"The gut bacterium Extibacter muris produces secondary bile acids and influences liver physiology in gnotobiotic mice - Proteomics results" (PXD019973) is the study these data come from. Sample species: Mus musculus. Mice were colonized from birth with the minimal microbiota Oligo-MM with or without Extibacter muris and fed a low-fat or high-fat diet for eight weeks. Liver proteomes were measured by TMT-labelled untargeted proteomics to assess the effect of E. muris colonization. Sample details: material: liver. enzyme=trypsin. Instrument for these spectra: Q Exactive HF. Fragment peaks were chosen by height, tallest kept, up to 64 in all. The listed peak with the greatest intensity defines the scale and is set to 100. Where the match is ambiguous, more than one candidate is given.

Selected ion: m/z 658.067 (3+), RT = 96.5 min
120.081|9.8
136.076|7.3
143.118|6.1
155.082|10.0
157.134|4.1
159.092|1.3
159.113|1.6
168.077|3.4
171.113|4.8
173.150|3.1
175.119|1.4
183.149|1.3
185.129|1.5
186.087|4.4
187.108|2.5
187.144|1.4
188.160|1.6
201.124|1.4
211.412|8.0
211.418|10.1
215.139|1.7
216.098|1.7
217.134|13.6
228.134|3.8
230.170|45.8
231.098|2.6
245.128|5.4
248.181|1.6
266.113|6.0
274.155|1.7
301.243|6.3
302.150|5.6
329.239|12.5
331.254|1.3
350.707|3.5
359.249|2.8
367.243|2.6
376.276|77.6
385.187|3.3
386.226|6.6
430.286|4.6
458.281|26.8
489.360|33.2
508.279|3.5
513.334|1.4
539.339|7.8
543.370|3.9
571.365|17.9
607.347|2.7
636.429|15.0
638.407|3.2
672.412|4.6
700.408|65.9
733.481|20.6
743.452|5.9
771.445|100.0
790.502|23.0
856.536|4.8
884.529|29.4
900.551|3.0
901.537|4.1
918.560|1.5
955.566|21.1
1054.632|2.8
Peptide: [TMT6plex]-VEIEAIAVQGPFIK[TMT6plex]
Estimated probability: 99%
Mods: a TMT 6/10/11-plex tag on the N-terminus and a TMT 6/10/11-plex tag on K14 | Calculated mass: 1971.1810 Da | Share of listed intensity explained: 86% | Cleavages seen: 13 of 13 | Source protein: 2-iminobutanoate/2-iminopropanoate deaminase (Rida, P52760) | Protein's organism: Mus musculus
Identified fragments: y_1 = 376.28, y_2 = 489.36, y_3 = 636.43, y_4 = 733.48, y_4²⁺ = 367.24, y_5 = 790.50, y_6 = 918.56, b_1 = 329.24, b_2 = 458.28, b_3 = 571.37, b_4 = 700.41, b_5 = 771.45, b_6 = 884.53, b_7 = 955.57, b_8 = 1054.63, y_1-NH3 = 359.25, y_6-NH3 = 901.54, a_1 = 301.24, a_2 = 430.29, a_3 = 543.37, a_4 = 672.41, a_5 = 743.45, a_6 = 856.54, int AV-CO = 143.12, int GP = 155.08, int AI-CO = 157.13, int AV = 171.11, int AI = 185.13, int QG = 186.09, int PF-CO = 217.13, int VQ = 228.13, int PF = 245.13, int GPF = 302.15, imm. F = 120.08, intact tag = 230.17